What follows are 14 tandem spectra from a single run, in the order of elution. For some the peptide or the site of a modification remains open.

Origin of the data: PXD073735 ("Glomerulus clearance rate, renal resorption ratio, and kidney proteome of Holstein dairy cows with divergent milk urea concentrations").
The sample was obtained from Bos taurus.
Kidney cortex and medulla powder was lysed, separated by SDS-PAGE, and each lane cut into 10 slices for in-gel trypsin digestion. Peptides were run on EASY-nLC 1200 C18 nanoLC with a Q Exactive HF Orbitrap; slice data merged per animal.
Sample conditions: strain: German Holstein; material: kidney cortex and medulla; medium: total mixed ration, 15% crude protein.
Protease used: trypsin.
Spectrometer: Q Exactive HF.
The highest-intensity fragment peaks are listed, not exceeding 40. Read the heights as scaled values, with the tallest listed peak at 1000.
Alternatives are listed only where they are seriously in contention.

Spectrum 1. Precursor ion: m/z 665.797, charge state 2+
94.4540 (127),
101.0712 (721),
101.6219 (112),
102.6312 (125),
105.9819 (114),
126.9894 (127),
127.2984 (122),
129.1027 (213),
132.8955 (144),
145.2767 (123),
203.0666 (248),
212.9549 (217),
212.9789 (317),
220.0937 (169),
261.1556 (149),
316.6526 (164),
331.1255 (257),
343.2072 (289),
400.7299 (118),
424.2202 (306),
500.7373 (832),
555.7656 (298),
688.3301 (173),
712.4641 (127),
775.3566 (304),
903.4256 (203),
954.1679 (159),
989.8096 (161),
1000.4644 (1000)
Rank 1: SDQPQSSEEPAR
P(correct): 0.99
Residues whose order the peaks leave open: S1-D2, S7-E9, P10-R12
Identified fragments:
94.4540 (127) unassigned,
101.0712 (721) imm Q,
101.6219 (112) unassigned,
102.6312 (125) unassigned,
105.9819 (114) unassigned,
126.9894 (127) unassigned,
127.2984 (122) unassigned,
129.1027 (213) unassigned,
132.8955 (144) unassigned,
145.2767 (123) unassigned,
203.0666 (248) b2,
212.9549 (217) unassigned,
212.9789 (317) unassigned,
220.0937 (169) unassigned,
261.1556 (149) unassigned,
316.6526 (164) unassigned,
331.1255 (257) b3,
343.2072 (289) y3,
400.7299 (118) unassigned,
424.2202 (306) unassigned,
500.7373 (832) y9²⁺,
555.7656 (298) y10-H2O²⁺,
688.3301 (173) y6,
712.4641 (127) unassigned,
775.3566 (304) y7,
903.4256 (203) y8,
954.1679 (159) unassigned,
989.8096 (161) unassigned,
1000.4644 (1000) y9

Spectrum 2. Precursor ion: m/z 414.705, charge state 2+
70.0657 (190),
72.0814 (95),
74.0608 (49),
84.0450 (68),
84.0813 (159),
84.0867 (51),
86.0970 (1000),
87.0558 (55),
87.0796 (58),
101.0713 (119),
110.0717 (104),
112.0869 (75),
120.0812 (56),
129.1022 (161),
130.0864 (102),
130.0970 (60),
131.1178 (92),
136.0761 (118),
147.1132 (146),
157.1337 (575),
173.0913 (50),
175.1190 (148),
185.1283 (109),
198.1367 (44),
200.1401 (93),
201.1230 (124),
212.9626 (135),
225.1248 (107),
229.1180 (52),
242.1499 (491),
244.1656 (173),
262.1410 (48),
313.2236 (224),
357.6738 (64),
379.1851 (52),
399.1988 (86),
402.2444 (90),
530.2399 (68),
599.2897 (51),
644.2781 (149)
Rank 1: ALNMHDK
P(correct): 0.99
Residues whose order the peaks leave open: none
Identified fragments:
70.0657 (190) unassigned,
72.0814 (95) unassigned,
74.0608 (49) unassigned,
84.0450 (68) unassigned,
84.0813 (159) imm K-NH3,
84.0867 (51) unassigned,
86.0970 (1000) imm L/I,
87.0558 (55) imm N,
87.0796 (58) unassigned,
101.0713 (119) unassigned,
110.0717 (104) imm H,
112.0869 (75) unassigned,
120.0812 (56) unassigned,
129.1022 (161) y1-H2O,
130.0864 (102) y1-NH3,
130.0970 (60) unassigned,
131.1178 (92) unassigned,
136.0761 (118) unassigned,
147.1132 (146) y1,
157.1337 (575) a2,
173.0913 (50) unassigned,
175.1190 (148) unassigned,
185.1283 (109) b2,
198.1367 (44) unassigned,
200.1401 (93) unassigned,
201.1230 (124) unassigned,
212.9626 (135) unassigned,
225.1248 (107) unassigned,
229.1180 (52) unassigned,
242.1499 (491) unassigned,
244.1656 (173) unassigned,
262.1410 (48) y2,
313.2236 (224) unassigned,
357.6738 (64) unassigned,
379.1851 (52) y6²⁺,
399.1988 (86) y3,
402.2444 (90) unassigned,
530.2399 (68) y4,
599.2897 (51) unassigned,
644.2781 (149) y5

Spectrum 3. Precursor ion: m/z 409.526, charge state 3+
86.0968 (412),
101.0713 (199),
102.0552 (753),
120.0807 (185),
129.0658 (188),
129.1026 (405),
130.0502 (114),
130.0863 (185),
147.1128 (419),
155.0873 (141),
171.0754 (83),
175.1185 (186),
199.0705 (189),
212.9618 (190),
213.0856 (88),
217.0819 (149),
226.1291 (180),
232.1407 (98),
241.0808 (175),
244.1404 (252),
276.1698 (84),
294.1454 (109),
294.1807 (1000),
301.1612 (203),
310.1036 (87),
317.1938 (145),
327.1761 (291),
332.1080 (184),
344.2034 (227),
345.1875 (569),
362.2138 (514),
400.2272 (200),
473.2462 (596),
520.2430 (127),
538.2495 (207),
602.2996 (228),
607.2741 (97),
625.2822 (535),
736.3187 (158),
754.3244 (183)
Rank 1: RSTQESEDFK
P(correct): 0.99
Residues whose order the peaks leave open: R1-S2, E7-D8
Identified fragments:
86.0968 (412) unassigned,
101.0713 (199) imm Q,
102.0552 (753) imm E,
120.0807 (185) imm F,
129.0658 (188) unassigned,
129.1026 (405) y1-H2O,
130.0502 (114) unassigned,
130.0863 (185) y1-NH3,
147.1128 (419) y1,
155.0873 (141) unassigned,
171.0754 (83) unassigned,
175.1185 (186) unassigned,
199.0705 (189) int. ES-H2O,
212.9618 (190) unassigned,
213.0856 (88) unassigned,
217.0819 (149) int. ES,
226.1291 (180) b2-H2O,
232.1407 (98) unassigned,
241.0808 (175) unassigned,
244.1404 (252) b2,
276.1698 (84) y2-H2O,
294.1454 (109) unassigned,
294.1807 (1000) y2,
301.1612 (203) unassigned,
310.1036 (87) unassigned,
317.1938 (145) a3,
327.1761 (291) b3-H2O,
332.1080 (184) int. SED,
344.2034 (227) unassigned,
345.1875 (569) b3,
362.2138 (514) unassigned,
400.2272 (200) unassigned,
473.2462 (596) b4,
520.2430 (127) y4-H2O,
538.2495 (207) y4,
602.2996 (228) unassigned,
607.2741 (97) y5-H2O,
625.2822 (535) y5,
736.3187 (158) y6-H2O,
754.3244 (183) y6

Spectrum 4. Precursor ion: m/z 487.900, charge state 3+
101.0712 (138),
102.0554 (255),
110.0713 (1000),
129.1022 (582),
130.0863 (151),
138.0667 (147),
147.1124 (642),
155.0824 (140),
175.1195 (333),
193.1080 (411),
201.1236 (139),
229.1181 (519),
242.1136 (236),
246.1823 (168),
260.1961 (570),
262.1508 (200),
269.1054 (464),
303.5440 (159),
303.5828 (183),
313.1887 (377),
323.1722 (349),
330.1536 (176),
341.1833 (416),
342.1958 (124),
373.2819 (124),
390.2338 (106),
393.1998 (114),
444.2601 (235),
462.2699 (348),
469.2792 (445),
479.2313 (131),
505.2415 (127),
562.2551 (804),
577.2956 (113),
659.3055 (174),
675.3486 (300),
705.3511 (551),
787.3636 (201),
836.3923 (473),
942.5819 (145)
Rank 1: NKDTAEQLGNESR
P(correct): 0.99
Residues whose order the peaks leave open: N1-E6, N10-E11
Identified fragments:
101.0712 (138) imm Q,
102.0554 (255) imm E,
110.0713 (1000) unassigned,
129.1022 (582) unassigned,
130.0863 (151) unassigned,
138.0667 (147) unassigned,
147.1124 (642) unassigned,
155.0824 (140) unassigned,
175.1195 (333) y1,
193.1080 (411) unassigned,
201.1236 (139) unassigned,
229.1181 (519) unassigned,
242.1136 (236) unassigned,
246.1823 (168) unassigned,
260.1961 (570) unassigned,
262.1508 (200) y2,
269.1054 (464) unassigned,
303.5440 (159) unassigned,
303.5828 (183) unassigned,
313.1887 (377) unassigned,
323.1722 (349) unassigned,
330.1536 (176) b6²⁺,
341.1833 (416) unassigned,
342.1958 (124) unassigned,
373.2819 (124) unassigned,
390.2338 (106) unassigned,
393.1998 (114) y7-H2O²⁺,
444.2601 (235) unassigned,
462.2699 (348) unassigned,
469.2792 (445) unassigned,
479.2313 (131) b9²⁺,
505.2415 (127) y4,
562.2551 (804) y5,
577.2956 (113) unassigned,
659.3055 (174) b6,
675.3486 (300) y6,
705.3511 (551) unassigned,
787.3636 (201) b7,
836.3923 (473) unassigned,
942.5819 (145) unassigned
Probable co-eluting peptide: HMQDLSSR (2+, m/z 487.23): b2 269.1054, y4 462.2699, y5 577.2956, y6 705.3511, y7 836.3923

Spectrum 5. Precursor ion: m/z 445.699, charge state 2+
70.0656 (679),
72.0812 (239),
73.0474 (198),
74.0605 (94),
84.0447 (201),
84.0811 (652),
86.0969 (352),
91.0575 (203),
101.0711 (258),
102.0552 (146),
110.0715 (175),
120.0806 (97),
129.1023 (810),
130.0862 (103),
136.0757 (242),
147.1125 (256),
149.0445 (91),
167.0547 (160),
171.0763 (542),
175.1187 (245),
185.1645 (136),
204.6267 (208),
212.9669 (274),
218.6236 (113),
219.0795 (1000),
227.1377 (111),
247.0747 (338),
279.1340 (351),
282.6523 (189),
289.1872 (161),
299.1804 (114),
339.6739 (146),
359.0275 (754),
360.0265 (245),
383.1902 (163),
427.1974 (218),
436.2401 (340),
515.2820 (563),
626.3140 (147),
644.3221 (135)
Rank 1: DMEPEAAK
P(correct): 0.98
Residues whose order the peaks leave open: D1-M2, P4-E5
Identified fragments:
70.0656 (679) imm P,
72.0812 (239) unassigned,
73.0474 (198) unassigned,
74.0605 (94) unassigned,
84.0447 (201) imm E-H2O,
84.0811 (652) imm K-NH3,
86.0969 (352) unassigned,
91.0575 (203) unassigned,
101.0711 (258) unassigned,
102.0552 (146) imm E,
110.0715 (175) unassigned,
120.0806 (97) unassigned,
129.1023 (810) y1-H2O,
130.0862 (103) y1-NH3,
136.0757 (242) unassigned,
147.1125 (256) y1,
149.0445 (91) unassigned,
167.0547 (160) unassigned,
171.0763 (542) unassigned,
175.1187 (245) unassigned,
185.1645 (136) unassigned,
204.6267 (208) unassigned,
212.9669 (274) unassigned,
218.6236 (113) unassigned,
219.0795 (1000) a2,
227.1377 (111) unassigned,
247.0747 (338) b2,
279.1340 (351) unassigned,
282.6523 (189) unassigned,
289.1872 (161) y3,
299.1804 (114) unassigned,
339.6739 (146) unassigned,
359.0275 (754) unassigned,
360.0265 (245) unassigned,
383.1902 (163) unassigned,
427.1974 (218) unassigned,
436.2401 (340) unassigned,
515.2820 (563) y5,
626.3140 (147) y6-H2O,
644.3221 (135) y6

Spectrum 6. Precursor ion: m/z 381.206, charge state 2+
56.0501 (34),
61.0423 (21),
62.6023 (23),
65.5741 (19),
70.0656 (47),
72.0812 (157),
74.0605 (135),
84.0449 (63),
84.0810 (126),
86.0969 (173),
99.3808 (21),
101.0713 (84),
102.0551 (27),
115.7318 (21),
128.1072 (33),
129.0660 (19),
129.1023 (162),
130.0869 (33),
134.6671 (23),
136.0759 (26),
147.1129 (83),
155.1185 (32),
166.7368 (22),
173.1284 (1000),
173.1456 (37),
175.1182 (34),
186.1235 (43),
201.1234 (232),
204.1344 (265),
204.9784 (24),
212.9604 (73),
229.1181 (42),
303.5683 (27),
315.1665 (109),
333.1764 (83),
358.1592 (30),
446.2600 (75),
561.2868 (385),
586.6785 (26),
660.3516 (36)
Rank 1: TVDIEGK
P(correct): 0.99
Residues whose order the peaks leave open: none
Identified fragments:
56.0501 (34) unassigned,
61.0423 (21) unassigned,
62.6023 (23) unassigned,
65.5741 (19) unassigned,
70.0656 (47) unassigned,
72.0812 (157) imm V,
74.0605 (135) a1,
84.0449 (63) imm E-H2O,
84.0810 (126) imm K-NH3,
86.0969 (173) imm L/I,
99.3808 (21) unassigned,
101.0713 (84) unassigned,
102.0551 (27) imm E,
115.7318 (21) unassigned,
128.1072 (33) unassigned,
129.0660 (19) unassigned,
129.1023 (162) y1-H2O,
130.0869 (33) y1-NH3,
134.6671 (23) unassigned,
136.0759 (26) unassigned,
147.1129 (83) y1,
155.1185 (32) unassigned,
166.7368 (22) unassigned,
173.1284 (1000) a2,
173.1456 (37) unassigned,
175.1182 (34) unassigned,
186.1235 (43) y2-H2O,
201.1234 (232) b2,
204.1344 (265) y2,
204.9784 (24) unassigned,
212.9604 (73) unassigned,
229.1181 (42) int. DI,
303.5683 (27) unassigned,
315.1665 (109) y3-H2O,
333.1764 (83) y3,
358.1592 (30) int. DIE,
446.2600 (75) y4,
561.2868 (385) y5,
586.6785 (26) unassigned,
660.3516 (36) y6

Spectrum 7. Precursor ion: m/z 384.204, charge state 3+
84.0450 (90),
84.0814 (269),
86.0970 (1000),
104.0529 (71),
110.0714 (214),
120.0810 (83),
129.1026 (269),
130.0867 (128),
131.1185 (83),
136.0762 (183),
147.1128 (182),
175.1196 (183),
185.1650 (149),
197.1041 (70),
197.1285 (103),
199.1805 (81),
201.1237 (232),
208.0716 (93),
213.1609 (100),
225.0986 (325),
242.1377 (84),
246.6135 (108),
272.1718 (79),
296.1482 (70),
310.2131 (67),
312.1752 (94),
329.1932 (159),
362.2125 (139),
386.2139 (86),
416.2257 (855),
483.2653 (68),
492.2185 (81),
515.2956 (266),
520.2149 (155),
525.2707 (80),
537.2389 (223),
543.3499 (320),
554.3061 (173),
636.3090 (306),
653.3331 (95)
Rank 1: QDHGVVVSGPR
P(correct): 0.99
Residues whose order the peaks leave open: Q1-V5
Identified fragments:
84.0450 (90) imm Q-NH3,
84.0814 (269) unassigned,
86.0970 (1000) unassigned,
104.0529 (71) unassigned,
110.0714 (214) imm H,
120.0810 (83) unassigned,
129.1026 (269) unassigned,
130.0867 (128) unassigned,
131.1185 (83) unassigned,
136.0762 (183) unassigned,
147.1128 (182) unassigned,
175.1196 (183) y1,
185.1650 (149) unassigned,
197.1041 (70) unassigned,
197.1285 (103) unassigned,
199.1805 (81) unassigned,
201.1237 (232) unassigned,
208.0716 (93) unassigned,
213.1609 (100) unassigned,
225.0986 (325) unassigned,
242.1377 (84) unassigned,
246.6135 (108) unassigned,
272.1718 (79) y2,
296.1482 (70) unassigned,
310.2131 (67) unassigned,
312.1752 (94) unassigned,
329.1932 (159) y3,
362.2125 (139) unassigned,
386.2139 (86) unassigned,
416.2257 (855) y4,
483.2653 (68) unassigned,
492.2185 (81) unassigned,
515.2956 (266) y5,
520.2149 (155) b5-NH3,
525.2707 (80) unassigned,
537.2389 (223) b5,
543.3499 (320) unassigned,
554.3061 (173) unassigned,
636.3090 (306) b6,
653.3331 (95) unassigned

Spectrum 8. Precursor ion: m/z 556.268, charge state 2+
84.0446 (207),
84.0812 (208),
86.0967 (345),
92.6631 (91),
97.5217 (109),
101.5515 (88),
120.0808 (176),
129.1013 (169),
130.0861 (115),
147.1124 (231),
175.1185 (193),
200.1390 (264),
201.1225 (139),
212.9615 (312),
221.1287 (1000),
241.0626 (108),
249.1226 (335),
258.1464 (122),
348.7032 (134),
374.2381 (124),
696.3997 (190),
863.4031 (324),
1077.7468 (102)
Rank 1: TFSASDEVQK
P(correct): 0.90
Residues whose order the peaks leave open: T1-F2, S3-E7, V8-Q9
Identified fragments:
84.0446 (207) imm E-H2O,
84.0812 (208) imm K-NH3,
86.0967 (345) unassigned,
92.6631 (91) unassigned,
97.5217 (109) unassigned,
101.5515 (88) unassigned,
120.0808 (176) imm F,
129.1013 (169) y1-H2O,
130.0861 (115) y1-NH3,
147.1124 (231) y1,
175.1185 (193) unassigned,
200.1390 (264) unassigned,
201.1225 (139) unassigned,
212.9615 (312) unassigned,
221.1287 (1000) a2,
241.0626 (108) unassigned,
249.1226 (335) b2,
258.1464 (122) y2-NH3,
348.7032 (134) unassigned,
374.2381 (124) y3,
696.3997 (190) unassigned,
863.4031 (324) y8,
1077.7468 (102) unassigned

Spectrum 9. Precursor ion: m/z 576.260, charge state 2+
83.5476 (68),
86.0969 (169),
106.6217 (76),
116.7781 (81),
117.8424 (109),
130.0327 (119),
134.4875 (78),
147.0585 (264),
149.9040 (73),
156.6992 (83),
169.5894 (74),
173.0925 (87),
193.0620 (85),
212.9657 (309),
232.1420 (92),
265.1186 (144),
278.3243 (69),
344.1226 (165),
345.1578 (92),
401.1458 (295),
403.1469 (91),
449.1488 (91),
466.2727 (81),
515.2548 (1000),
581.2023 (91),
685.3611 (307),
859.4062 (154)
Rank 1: EYC[Propionamide]GIPGEGR
P(correct): 0.90
Residues whose order the peaks leave open: E1-Y2, G4-I5, P6-E8, G9-R10
Identified fragments:
83.5476 (68) unassigned,
86.0969 (169) imm L/I,
106.6217 (76) unassigned,
116.7781 (81) unassigned,
117.8424 (109) unassigned,
130.0327 (119) unassigned,
134.4875 (78) unassigned,
147.0585 (264) unassigned,
149.9040 (73) unassigned,
156.6992 (83) unassigned,
169.5894 (74) unassigned,
173.0925 (87) unassigned,
193.0620 (85) unassigned,
212.9657 (309) unassigned,
232.1420 (92) y2,
265.1186 (144) a2,
278.3243 (69) unassigned,
344.1226 (165) unassigned,
345.1578 (92) int. C[Propionamide]GI,
401.1458 (295) unassigned,
403.1469 (91) unassigned,
449.1488 (91) b3-H2O,
466.2727 (81) unassigned,
515.2548 (1000) y5,
581.2023 (91) unassigned,
685.3611 (307) y7,
859.4062 (154) y8

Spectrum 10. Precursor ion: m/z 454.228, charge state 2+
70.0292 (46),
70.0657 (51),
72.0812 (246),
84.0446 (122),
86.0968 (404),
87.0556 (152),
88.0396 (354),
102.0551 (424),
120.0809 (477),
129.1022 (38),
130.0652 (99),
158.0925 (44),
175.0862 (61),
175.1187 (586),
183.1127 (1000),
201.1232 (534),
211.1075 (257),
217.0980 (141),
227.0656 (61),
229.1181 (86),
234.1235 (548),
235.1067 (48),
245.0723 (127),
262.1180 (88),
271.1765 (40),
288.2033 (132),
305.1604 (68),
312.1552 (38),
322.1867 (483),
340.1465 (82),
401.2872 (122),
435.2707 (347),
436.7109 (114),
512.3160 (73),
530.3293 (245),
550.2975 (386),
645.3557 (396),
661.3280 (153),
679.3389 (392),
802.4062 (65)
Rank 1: EVEDLFR
P(correct): 0.99
Residues whose order the peaks leave open: E1-V2
Identified fragments:
70.0292 (46) unassigned,
70.0657 (51) unassigned,
72.0812 (246) imm V,
84.0446 (122) imm E-H2O,
86.0968 (404) imm L/I,
87.0556 (152) unassigned,
88.0396 (354) imm D,
102.0551 (424) a1,
120.0809 (477) imm F,
129.1022 (38) unassigned,
130.0652 (99) unassigned,
158.0925 (44) y1-NH3,
175.0862 (61) unassigned,
175.1187 (586) y1,
183.1127 (1000) unassigned,
201.1232 (534) a2,
211.1075 (257) b2-H2O,
217.0980 (141) unassigned,
227.0656 (61) unassigned,
229.1181 (86) b2,
234.1235 (548) unassigned,
235.1067 (48) unassigned,
245.0723 (127) unassigned,
262.1180 (88) unassigned,
271.1765 (40) unassigned,
288.2033 (132) unassigned,
305.1604 (68) y2-NH3,
312.1552 (38) unassigned,
322.1867 (483) y2,
340.1465 (82) b3-H2O,
401.2872 (122) unassigned,
435.2707 (347) y3,
436.7109 (114) unassigned,
512.3160 (73) unassigned,
530.3293 (245) unassigned,
550.2975 (386) y4,
645.3557 (396) unassigned,
661.3280 (153) y5-H2O,
679.3389 (392) y5,
802.4062 (65) unassigned

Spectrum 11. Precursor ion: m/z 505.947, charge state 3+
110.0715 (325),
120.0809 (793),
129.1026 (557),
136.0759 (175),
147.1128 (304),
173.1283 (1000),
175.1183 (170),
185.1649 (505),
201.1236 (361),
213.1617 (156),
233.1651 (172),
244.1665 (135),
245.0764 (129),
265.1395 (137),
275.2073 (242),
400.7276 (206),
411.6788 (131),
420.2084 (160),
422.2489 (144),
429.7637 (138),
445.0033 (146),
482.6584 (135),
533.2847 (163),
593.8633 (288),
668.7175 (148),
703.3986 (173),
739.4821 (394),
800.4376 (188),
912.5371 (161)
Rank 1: SISIIDSPGILSGEK
P(correct): 0.90
Residues whose order the peaks leave open: S1-I2, S3-S7, G9-I10, S12-E14
Identified fragments:
110.0715 (325) unassigned,
120.0809 (793) unassigned,
129.1026 (557) y1-H2O,
136.0759 (175) unassigned,
147.1128 (304) y1,
173.1283 (1000) a2,
175.1183 (170) unassigned,
185.1649 (505) unassigned,
201.1236 (361) b2,
213.1617 (156) unassigned,
233.1651 (172) unassigned,
244.1665 (135) unassigned,
245.0764 (129) unassigned,
265.1395 (137) unassigned,
275.2073 (242) unassigned,
400.7276 (206) y8²⁺,
411.6788 (131) unassigned,
420.2084 (160) y4,
422.2489 (144) unassigned,
429.7637 (138) unassigned,
445.0033 (146) unassigned,
482.6584 (135) unassigned,
533.2847 (163) y5,
593.8633 (288) unassigned,
668.7175 (148) unassigned,
703.3986 (173) y7,
739.4821 (394) unassigned,
800.4376 (188) y8,
912.5371 (161) unassigned

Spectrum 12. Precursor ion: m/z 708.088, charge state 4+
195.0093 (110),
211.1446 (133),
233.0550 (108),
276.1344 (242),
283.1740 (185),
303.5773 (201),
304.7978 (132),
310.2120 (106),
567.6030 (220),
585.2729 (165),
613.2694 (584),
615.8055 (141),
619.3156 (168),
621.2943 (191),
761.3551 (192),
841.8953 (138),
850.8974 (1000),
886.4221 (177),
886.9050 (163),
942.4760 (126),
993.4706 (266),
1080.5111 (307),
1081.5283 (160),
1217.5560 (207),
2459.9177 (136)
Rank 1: AVPGGC[Propionamide]GGIFQAPSGEIHSPNYPSPYR
P(correct): 0.90
Residues whose order the peaks leave open: A1-G7, G8-Q11, P13-I17, P20-Y22, P23-R27
Identified fragments:
195.0093 (110) unassigned,
211.1446 (133) unassigned,
233.0550 (108) unassigned,
276.1344 (242) int. FQ,
283.1740 (185) unassigned,
303.5773 (201) unassigned,
304.7978 (132) unassigned,
310.2120 (106) unassigned,
567.6030 (220) y15³⁺,
585.2729 (165) a7,
613.2694 (584) b7,
615.8055 (141) unassigned,
619.3156 (168) y5,
621.2943 (191) int. PSGEIH,
761.3551 (192) unassigned,
841.8953 (138) y15-H2O²⁺,
850.8974 (1000) y15²⁺,
886.4221 (177) y16²⁺,
886.9050 (163) unassigned,
942.4760 (126) unassigned,
993.4706 (266) y8,
1080.5111 (307) y9,
1081.5283 (160) unassigned,
1217.5560 (207) y10,
2459.9177 (136) unassigned

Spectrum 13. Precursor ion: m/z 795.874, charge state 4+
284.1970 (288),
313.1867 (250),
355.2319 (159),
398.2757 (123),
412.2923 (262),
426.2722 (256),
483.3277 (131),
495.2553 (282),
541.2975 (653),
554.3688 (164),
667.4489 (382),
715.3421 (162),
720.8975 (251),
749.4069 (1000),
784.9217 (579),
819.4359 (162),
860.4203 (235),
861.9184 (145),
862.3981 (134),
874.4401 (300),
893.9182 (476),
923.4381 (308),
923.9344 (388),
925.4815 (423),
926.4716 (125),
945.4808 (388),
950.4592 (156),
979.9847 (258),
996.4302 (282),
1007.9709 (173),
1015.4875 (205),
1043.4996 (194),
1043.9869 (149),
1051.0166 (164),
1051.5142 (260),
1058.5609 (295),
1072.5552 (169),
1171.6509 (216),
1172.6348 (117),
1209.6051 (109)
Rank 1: ALIDM[Oxidation]YSEGVADLGEMIM[Oxidation]HFPLC[Propionamide]PPAEK
P(correct): 0.45
Also possible: ALIDM[Oxidation]YSEGVADLGEM[Oxidation]IMHFPLC[Propionamide]PPAEK (confidence 0.40)
Identified fragments under the best match:
284.1970 (288) unassigned,
313.1867 (250) unassigned,
355.2319 (159) unassigned,
398.2757 (123) unassigned,
412.2923 (262) unassigned,
426.2722 (256) unassigned,
483.3277 (131) unassigned,
495.2553 (282) unassigned,
541.2975 (653) y5,
554.3688 (164) unassigned,
667.4489 (382) unassigned,
715.3421 (162) y6,
720.8975 (251) unassigned,
749.4069 (1000) unassigned,
784.9217 (579) unassigned,
819.4359 (162) unassigned,
860.4203 (235) unassigned,
861.9184 (145) y15-CH4SO²⁺,
862.3981 (134) unassigned,
874.4401 (300) unassigned,
893.9182 (476) y15²⁺,
923.4381 (308) unassigned,
923.9344 (388) unassigned,
925.4815 (423) y8,
926.4716 (125) unassigned,
945.4808 (388) unassigned,
950.4592 (156) y16²⁺,
979.9847 (258) unassigned,
996.4302 (282) b9,
1007.9709 (173) y17²⁺,
1015.4875 (205) unassigned,
1043.4996 (194) y18²⁺,
1043.9869 (149) unassigned,
1051.0166 (164) unassigned,
1051.5142 (260) unassigned,
1058.5609 (295) unassigned,
1072.5552 (169) y9,
1171.6509 (216) unassigned,
1172.6348 (117) unassigned,
1209.6051 (109) y10

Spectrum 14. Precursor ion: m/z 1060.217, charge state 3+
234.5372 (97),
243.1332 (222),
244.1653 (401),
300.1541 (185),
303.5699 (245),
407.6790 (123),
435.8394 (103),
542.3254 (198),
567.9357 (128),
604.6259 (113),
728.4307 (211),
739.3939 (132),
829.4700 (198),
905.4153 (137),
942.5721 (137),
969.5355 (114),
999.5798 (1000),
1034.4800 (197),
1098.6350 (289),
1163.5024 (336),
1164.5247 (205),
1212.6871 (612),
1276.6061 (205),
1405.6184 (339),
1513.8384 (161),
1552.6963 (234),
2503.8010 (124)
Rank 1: IEGLTDEFEELEFLSTINVGLTSVANLPK
P(correct): 0.99
Residues whose order the peaks leave open: I1-E2, L4-F8, S15-I17, S23-V24, A25-L27, P28-K29
Identified fragments:
234.5372 (97) unassigned,
243.1332 (222) b2,
244.1653 (401) y2,
300.1541 (185) b3,
303.5699 (245) unassigned,
407.6790 (123) unassigned,
435.8394 (103) unassigned,
542.3254 (198) y5,
567.9357 (128) unassigned,
604.6259 (113) unassigned,
728.4307 (211) y7,
739.3939 (132) unassigned,
829.4700 (198) y8,
905.4153 (137) b8,
942.5721 (137) y9,
969.5355 (114) unassigned,
999.5798 (1000) y10,
1034.4800 (197) b9,
1098.6350 (289) y11,
1163.5024 (336) b10,
1164.5247 (205) unassigned,
1212.6871 (612) y12,
1276.6061 (205) b11,
1405.6184 (339) b12,
1513.8384 (161) y15,
1552.6963 (234) b13,
2503.8010 (124) unassigned